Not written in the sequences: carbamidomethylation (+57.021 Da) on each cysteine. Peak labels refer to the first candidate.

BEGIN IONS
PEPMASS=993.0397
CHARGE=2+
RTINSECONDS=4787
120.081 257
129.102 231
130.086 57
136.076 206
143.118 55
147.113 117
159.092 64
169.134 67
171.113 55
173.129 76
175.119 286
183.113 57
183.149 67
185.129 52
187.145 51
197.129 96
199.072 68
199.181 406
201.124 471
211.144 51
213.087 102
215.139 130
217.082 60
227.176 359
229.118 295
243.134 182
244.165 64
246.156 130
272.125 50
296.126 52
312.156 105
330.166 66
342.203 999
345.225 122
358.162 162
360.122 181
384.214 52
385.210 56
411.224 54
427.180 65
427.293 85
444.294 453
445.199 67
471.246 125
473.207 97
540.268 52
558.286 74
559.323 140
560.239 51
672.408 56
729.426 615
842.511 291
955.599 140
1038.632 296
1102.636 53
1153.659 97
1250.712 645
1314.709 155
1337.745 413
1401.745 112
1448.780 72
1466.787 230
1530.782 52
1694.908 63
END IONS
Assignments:
mz,ion
175.119,y1
246.156,y2
345.225,y3
444.294,y4
559.323,y5
672.408,y6
729.426,y7
842.511,y8
955.599,y9
1102.636,y10
1314.709,y12
1401.745,y13
1530.782,y14
227.176,b2
342.203,b3
1038.632,y10-CH4SO
1153.659,y11-CH4SO
1250.712,y12-CH4SO
1337.745,y13-CH4SO
1466.787,y14-CH4SO
1694.908,y16-CH4SO
199.181,a2
143.118,IG-CO internal
171.113,IG internal
199.072,ES-H2O internal
201.124,LD-CO internal
213.087,PD internal
215.139,IE-CO internal
217.082,ES internal
229.118,LD internal
243.134,IE internal
312.156,IES-H2O internal
330.166,IES internal
358.162,DIE internal
360.122,PDM[Oxidation] internal
385.210,GLDV internal
471.246,LDIE internal
473.207,PDM[Oxidation]L internal
Proposed peptide: ILDIESPDM[Oxidation]LIGLDVVAR
Probability: 99%
Modifications: oxidation on M9
Molecular formula: C87H149N21O29S
Calculated mass: 1984.0551 Da
Precursor mass error: +4.9 ppm
Matched intensity: 79%
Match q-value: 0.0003
From protein: DNA gyrase subunit A (gyrA, Q73QZ8)
Precursor neutral mass: 1984.065 Da
Residues the ladder does not order: P7-D8

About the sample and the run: Species of origin: Treponema denticola ATCC 35405. Recorded for this sample: strain: ATCC 35405. The peptides come from proteins digested with trypsin. Acquired on Q Exactive with HCD.